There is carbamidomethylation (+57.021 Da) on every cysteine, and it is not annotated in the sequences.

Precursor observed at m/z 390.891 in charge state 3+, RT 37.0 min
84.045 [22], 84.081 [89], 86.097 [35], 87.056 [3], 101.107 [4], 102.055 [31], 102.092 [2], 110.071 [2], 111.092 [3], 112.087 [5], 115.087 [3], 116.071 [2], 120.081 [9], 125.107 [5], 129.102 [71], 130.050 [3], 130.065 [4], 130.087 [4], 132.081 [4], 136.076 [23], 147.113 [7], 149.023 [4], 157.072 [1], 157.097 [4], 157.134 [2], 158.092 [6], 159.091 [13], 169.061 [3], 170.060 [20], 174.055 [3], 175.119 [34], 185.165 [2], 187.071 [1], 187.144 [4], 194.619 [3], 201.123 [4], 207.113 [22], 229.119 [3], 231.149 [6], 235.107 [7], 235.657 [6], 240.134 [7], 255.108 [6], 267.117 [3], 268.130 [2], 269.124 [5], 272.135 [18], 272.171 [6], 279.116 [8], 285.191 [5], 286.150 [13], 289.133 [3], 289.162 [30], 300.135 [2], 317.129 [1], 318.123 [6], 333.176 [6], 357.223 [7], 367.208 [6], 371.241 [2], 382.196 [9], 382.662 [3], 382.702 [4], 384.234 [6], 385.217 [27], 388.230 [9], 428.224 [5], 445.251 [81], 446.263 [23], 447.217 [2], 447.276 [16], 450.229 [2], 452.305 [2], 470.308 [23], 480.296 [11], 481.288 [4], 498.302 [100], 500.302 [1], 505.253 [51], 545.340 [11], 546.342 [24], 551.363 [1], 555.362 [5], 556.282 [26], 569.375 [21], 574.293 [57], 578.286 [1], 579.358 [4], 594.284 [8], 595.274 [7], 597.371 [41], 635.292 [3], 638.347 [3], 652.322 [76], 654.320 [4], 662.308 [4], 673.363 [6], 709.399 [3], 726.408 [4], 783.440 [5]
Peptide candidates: {"ERVLVEGVNR": "almost certain"}
Mods: none; Calculated monoisotopic mass: 1169.6517 Da; Matched intensity: 55%; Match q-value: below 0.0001; Source protein: Large ribosomal subunit protein uL24 (rplX, A0A9R0U661); Protein positions: 31-40; Protein's organism: Amycolatopsis mediterranei; Precursor neutral mass: 1169.651 Da; Order not fixed by the main ion series: E1-R2
Assigned peaks: 175.119 is y(1), 289.162 is y(2), 388.230 is y(3), 194.619 is y(3)(2+), 445.251 is y(4), 574.293 is y(5), 673.363 is y(6), 286.150 is b(2), 385.217 is b(3), 498.302 is b(4), 597.371 is b(5), 726.408 is b(6), 783.440 is b(7), 158.092 is y(1)-NH3, 272.135 is y(2)-NH3, 428.224 is y(4)-NH3, 556.282 is y(5)-H2O, 269.124 is b(2)-NH3, 367.208 is b(3)-H2O, 480.296 is b(4)-H2O, 579.358 is b(5)-H2O, 102.055 is a(1), 357.223 is a(3), 470.308 is a(4), 569.375 is a(5), 129.102 is GV-CO internal, 157.097 is GV internal, 169.061 is EG-H2O internal, 187.071 is EG internal, 201.123 is VE-CO internal, 229.119 is VE internal, 84.045 is immonium E-H2O, 86.097 is immonium L/I, 87.056 is immonium N, 112.087 is immonium R-NH3

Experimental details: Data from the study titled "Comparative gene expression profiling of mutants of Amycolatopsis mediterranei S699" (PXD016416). Origin (species): Amycolatopsis mediterranei S699. Sample conditions: material: cells. Enzymatic digestion was performed using trypsin. The experiment used Q Exactive as its mass spectrometer.